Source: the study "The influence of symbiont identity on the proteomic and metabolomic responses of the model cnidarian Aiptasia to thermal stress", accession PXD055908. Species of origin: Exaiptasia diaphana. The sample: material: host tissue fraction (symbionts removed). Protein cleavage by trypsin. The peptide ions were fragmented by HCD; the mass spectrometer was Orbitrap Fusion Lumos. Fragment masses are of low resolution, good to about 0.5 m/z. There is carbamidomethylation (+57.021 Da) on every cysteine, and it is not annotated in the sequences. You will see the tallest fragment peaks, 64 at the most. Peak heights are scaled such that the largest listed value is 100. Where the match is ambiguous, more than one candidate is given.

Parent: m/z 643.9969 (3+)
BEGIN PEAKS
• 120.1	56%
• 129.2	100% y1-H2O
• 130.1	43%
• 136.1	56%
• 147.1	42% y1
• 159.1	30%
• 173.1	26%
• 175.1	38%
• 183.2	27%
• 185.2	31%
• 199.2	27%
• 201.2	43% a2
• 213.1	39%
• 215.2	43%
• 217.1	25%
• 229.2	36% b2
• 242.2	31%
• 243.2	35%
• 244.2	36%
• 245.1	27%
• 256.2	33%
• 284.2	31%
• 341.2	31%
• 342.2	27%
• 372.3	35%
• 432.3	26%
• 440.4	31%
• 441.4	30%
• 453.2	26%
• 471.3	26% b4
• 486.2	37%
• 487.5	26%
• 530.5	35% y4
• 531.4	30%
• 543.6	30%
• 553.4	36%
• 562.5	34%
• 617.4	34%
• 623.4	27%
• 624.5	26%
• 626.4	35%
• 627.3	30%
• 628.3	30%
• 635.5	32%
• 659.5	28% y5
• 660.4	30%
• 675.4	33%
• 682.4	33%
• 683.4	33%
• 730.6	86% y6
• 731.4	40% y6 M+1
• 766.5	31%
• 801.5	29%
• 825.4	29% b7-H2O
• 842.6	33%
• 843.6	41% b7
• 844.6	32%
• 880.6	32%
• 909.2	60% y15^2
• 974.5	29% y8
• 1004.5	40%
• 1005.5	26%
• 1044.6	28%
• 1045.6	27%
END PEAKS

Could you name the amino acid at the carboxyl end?
Lysine [K].

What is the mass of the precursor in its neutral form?
1928.969 Da, calculated as (m/z − 1.00728) × 3.

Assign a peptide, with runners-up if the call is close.
IDELKEDLDEAENRIK, 99%

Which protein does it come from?
Uncharacterized protein (A0A913XCH2), residues 2172 to 2187 (shared; other genes: 1).

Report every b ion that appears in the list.
b2, b4 and b7.